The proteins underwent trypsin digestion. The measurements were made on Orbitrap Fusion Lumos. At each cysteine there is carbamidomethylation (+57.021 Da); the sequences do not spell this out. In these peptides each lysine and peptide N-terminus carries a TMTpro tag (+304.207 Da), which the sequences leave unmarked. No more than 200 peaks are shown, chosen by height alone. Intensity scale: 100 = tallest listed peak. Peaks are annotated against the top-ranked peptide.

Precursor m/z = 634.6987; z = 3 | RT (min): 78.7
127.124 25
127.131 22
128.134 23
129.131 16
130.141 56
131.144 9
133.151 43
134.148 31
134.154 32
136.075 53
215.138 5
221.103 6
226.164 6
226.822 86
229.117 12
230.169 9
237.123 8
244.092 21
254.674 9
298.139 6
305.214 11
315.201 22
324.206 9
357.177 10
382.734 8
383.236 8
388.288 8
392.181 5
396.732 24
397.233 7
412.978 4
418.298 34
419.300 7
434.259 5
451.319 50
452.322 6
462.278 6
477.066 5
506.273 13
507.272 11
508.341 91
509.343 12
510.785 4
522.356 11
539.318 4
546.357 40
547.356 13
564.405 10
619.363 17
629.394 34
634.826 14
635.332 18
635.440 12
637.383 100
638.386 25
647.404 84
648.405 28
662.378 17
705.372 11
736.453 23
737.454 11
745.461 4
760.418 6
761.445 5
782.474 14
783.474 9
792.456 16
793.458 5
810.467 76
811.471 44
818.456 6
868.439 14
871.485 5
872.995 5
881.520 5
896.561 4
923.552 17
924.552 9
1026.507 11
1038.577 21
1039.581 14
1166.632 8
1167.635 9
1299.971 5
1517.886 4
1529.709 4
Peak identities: 451.319 is y1 +K, 226.164 is y1++, 508.341 is y2 +G, 254.674 is y2++, 637.383 is y3 +E, 736.453 is y4 +V, 418.298 is b1 +L, 546.357 is b2 +Q, 647.404 is b3 +T, 810.467 is b4 +Y, 923.552 is b5 +I, 1038.577 is b6 +D, 1166.632 is b7 +Q, 629.394 is b3-H2O, 792.456 is b4-H2O, 782.474 is a4, 229.117 is ID internal, 244.092 is DQ internal, 357.177 is IDQ internal, 392.181 is YID internal, 136.075 is immonium Y, 305.214 is cleaved tag, 127.124 is tag reporter, 127.131 is tag reporter, 128.134 is tag reporter, 129.131 is tag reporter, 130.141 is tag reporter, 131.144 is tag reporter, 133.151 is tag reporter, 134.148 is tag reporter, 134.154 is tag reporter, 419.300 is b1 iso1, 452.322 is y1 iso1, 509.343 is y2 iso1, 547.356 is b2 iso1, 638.386 is y3 iso1, 648.405 is b3 iso1, 737.454 is y4 iso1, 783.474 is a4 iso1, 793.458 is b4-H2O iso1, 811.471 is b4 iso1, 924.552 is b5 iso1, 1039.581 is b6 iso1, 1167.635 is b7 iso1
Best hit: LQTYIDQVEGK
Confidence: almost certain, 99%
Modifications: only the fixed ones
Formula: C73[13C]14H142N16[15N]4O26
Calculated mass: 1901.0755 Da
Bond coverage: 10 of 10
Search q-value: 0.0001
Precursor neutral mass: 1901.074 Da
Order taken from the database: none